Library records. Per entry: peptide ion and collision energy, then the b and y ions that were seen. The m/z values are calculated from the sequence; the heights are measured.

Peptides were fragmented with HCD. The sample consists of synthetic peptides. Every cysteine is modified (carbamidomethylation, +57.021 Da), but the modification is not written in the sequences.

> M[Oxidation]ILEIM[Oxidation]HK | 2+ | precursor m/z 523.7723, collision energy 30
147.113 150 y1
261.127 390 b2
284.172 210 y2
374.211 240 b3
393.713 80 y6(2+)
431.207 140 y3
450.255 20 y7(2+)
503.253 80 b4
544.291 230 y4
673.334 430 y5
786.418 999 y6
899.502 100 y7

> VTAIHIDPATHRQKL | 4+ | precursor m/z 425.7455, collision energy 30
132.102 50 y1
201.123 90 b2
260.197 30 y2
341.211 70 y5(2+)
391.735 80 y6(2+)
424.237 20 b8(2+)
427.254 30 y7(2+)
439.246 579 y11(3+)
475.780 999 y8(2+)
476.941 190 y12(3+)
500.620 160 y13(3+)
522.303 20 b5
533.294 200 y9(2+)
534.302 360 y14(3+)
544.357 80 y4
589.836 260 y10(2+)
658.365 400 y11(2+)
681.415 120 y5
714.907 70 y12(2+)
750.414 20 b7
782.463 130 y6
853.500 40 y7
950.553 140 y8
1065.580 70 y9
1178.664 10 y10

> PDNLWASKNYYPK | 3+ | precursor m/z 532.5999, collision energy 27
147.113 170 y1
213.087 200 b2
244.166 619 y2
327.130 130 b3
407.229 100 y3
440.214 230 b4
450.235 130 y7(2+)
485.753 140 y8(2+)
513.754 40 b9(2+)
570.292 80 y4
578.793 250 y9(2+)
595.285 80 b10(2+)
626.293 100 b5
635.335 150 y10(2+)
684.335 230 y5
692.356 470 y11(2+)
697.330 130 b6
749.870 999 y12(2+)
784.362 60 b7
812.430 90 y6
899.462 160 y7
970.499 190 y8
1156.579 50 y9